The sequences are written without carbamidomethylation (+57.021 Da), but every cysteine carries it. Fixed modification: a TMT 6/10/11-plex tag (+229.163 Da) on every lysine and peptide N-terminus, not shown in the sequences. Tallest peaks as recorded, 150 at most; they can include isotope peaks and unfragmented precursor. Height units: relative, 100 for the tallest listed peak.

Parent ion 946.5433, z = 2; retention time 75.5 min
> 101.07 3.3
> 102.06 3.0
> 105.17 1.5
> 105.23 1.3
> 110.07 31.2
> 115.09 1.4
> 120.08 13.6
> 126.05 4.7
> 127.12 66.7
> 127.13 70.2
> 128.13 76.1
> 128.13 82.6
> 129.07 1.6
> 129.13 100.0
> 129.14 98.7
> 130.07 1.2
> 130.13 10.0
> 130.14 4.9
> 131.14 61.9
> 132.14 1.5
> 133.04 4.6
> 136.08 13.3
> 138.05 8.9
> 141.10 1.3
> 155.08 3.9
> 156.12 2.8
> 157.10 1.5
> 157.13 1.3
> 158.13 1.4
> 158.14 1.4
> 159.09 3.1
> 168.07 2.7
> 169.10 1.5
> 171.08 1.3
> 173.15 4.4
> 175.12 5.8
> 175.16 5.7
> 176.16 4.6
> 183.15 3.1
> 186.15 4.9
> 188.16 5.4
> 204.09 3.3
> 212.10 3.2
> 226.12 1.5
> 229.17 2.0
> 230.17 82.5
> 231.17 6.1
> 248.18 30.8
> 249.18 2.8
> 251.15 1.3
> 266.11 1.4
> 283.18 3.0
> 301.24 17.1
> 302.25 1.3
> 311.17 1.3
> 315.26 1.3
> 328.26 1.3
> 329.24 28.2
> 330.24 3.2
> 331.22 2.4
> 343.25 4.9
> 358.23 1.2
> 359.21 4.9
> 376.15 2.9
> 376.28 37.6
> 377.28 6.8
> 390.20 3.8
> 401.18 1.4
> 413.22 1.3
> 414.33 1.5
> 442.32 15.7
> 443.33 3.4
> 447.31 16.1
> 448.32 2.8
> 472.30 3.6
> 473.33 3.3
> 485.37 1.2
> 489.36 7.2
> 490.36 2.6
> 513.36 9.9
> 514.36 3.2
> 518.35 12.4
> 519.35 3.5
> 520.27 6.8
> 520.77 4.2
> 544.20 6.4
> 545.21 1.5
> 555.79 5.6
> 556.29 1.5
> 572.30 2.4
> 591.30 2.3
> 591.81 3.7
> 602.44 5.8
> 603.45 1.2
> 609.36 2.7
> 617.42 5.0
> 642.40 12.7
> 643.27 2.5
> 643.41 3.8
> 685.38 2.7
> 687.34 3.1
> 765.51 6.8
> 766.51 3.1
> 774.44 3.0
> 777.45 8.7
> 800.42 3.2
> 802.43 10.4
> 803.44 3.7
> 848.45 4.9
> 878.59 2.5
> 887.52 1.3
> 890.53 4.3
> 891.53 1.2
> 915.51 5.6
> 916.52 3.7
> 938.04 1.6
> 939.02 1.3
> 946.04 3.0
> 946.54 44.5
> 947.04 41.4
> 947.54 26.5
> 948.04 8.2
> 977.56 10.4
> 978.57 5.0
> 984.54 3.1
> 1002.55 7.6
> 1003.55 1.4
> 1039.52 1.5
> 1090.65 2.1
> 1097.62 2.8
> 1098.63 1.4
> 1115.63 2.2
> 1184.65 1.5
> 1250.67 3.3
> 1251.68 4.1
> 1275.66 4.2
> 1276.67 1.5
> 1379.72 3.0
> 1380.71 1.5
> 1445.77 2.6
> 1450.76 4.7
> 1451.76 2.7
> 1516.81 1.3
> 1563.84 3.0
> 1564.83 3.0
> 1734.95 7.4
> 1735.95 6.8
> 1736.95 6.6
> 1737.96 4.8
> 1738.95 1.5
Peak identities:
376.28,y1+ +K
447.31,y2+ +A
518.35,y3+ +A
617.42,y4+ +V
777.45,y5+ +C
890.53,y6+ +L
977.56,y7+ +S
1090.65,y8+ +I
1250.67,y9+ +C
1379.72,y10+ +E
1450.76,y11+ +A
1563.84,y12+ +L
329.24,b1+ +V
442.32,b2+ +L
513.36,b3+ +A
642.40,b4+ +E
802.43,b5+ +C
915.51,b6+ +I
1002.55,b7+ +S
1115.63,b8+ +L
1275.66,b9+ +C
1445.77,b11+ +VA
1516.81,b12+ +A
984.54,b7-H2O+
1097.62,b8-H2O+
301.24,a1+
414.33,a2+
485.37,a3+
774.44,a5+
887.52,a6+
938.04,p-NH3++
946.54,p++
102.06,imm(E)
133.04,imm(C(cam))
230.17,whole tag
127.12,tag reporter
127.13,tag reporter
128.13,tag reporter
128.13,tag reporter
129.13,tag reporter
129.14,tag reporter
130.13,tag reporter
130.14,tag reporter
131.14,tag reporter
132.14,tag reporter isotope
231.17,whole tag isotope
302.25,a1+ isotope
330.24,b1+ isotope
377.28,y1+ isotope
443.33,b2+ isotope
448.32,y2+ isotope
514.36,b3+ isotope
519.35,y3+ isotope
643.41,b4+ isotope
803.44,b5+ isotope
891.53,y6+ isotope
916.52,b6+ isotope
947.04,p++ isotope
947.54,p++ 2nd isotope
948.04,p++ 3rd isotope
978.57,y7+ isotope
1003.55,b7+ isotope
1098.63,b8-H2O+ isotope
1251.68,y9+ isotope
1276.67,b9+ isotope
1451.76,y11+ isotope
1564.83,y12+ isotope
ID: VLAECISLCVAAK (99%)
Theoretical neutral mass: 1891.0677 Da; Matched intensity: 76%; Cleavages seen: 12 of 12; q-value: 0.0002; Source protein: Hemoglobin subunit epsilon 1 (HBE1, A0A669B8U4); Location: 166-178; Species: Oreochromis niloticus; Measured neutral mass: 1891.072 Da; Order not fixed by the main ion series: none

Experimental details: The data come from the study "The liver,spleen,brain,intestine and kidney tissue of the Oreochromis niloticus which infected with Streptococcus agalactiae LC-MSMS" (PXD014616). Organism: Oreochromis niloticus niloticus. Sample conditions: fraction: 10. Proteins were subjected to digestion with trypsin. Instrument: Q Exactive, HCD.